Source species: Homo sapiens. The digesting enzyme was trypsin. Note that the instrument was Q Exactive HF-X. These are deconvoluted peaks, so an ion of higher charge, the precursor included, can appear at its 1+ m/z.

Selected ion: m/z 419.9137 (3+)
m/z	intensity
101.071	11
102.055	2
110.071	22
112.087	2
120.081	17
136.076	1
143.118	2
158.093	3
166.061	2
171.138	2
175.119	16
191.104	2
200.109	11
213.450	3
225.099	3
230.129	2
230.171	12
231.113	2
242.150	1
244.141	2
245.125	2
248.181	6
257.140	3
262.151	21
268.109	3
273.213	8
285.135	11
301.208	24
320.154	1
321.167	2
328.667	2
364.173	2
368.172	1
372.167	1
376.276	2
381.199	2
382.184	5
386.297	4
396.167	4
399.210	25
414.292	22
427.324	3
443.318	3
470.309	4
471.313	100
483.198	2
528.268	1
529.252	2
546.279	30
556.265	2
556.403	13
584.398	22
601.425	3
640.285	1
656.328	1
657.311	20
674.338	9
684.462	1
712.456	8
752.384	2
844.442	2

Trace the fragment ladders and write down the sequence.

A neutral mass of 1256.719 Da follows from the precursor at m/z 419.9137 with charge 3+.

y series from the C-terminal end, starting value H2O + H+ (19.018):
y1 175.119: +156.101 = R
y2 262.151: +87.032 = S
y3 399.210: +137.059 = H
y4 546.279: +147.069 = F
y5 674.338: +128.059 = Q
y7 844.442: +170.104 = a gap that fits A + V, or G + L/I (order open)
Mass difference, last y ion to MH+: 413.28 = a gap that fits A + L/I, after taking off the terminal +229.16 (order open)

The b series goes from the N-terminus, and its starting value is a proton (1.007):
b1 301.208: +300.201 = A with the terminal +229.16
b2 414.292: +113.084 = L/I
b3 471.313: +57.021 = G
b4 584.398: +113.085 = L/I
b5 712.456: +128.058 = Q

The matching sequence is [TMT6plex]-ALGLQFHSR, which has a calculated mass of 1256.719 Da. Caveat: nothing in these steps tells L from I.

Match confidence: very strong, 99%
Explained peaks: 175.119: y1; 262.151: y2; 399.210: y3; 200.109: y3 2+; 546.279: y4; 674.338: y5; 844.442: y7; 301.208: b1; 414.292: b2; 471.313: b3; 584.398: b4; 712.456: b5; 158.093: y1-NH3; 244.141: y2-H2O; 245.125: y2-NH3; 381.199: y3-H2O; 382.184: y3-NH3; 191.104: y3-H2O 2+; 528.268: y4-H2O; 529.252: y4-NH3; 656.328: y5-H2O; 657.311: y5-NH3; 328.667: y5-H2O 2+; 273.213: a1; 386.297: a2; 443.318: a3; 556.403: a4; 684.462: a5; 225.099: internal-HS; 242.150: internal-LQ; 257.140: internal-FH-CO; 285.135: internal-FH; 372.167: internal-FHS; 101.071: imm Q; 110.071: imm H; 112.087: imm R-NH3; 120.081: imm F; 230.171: cleaved tag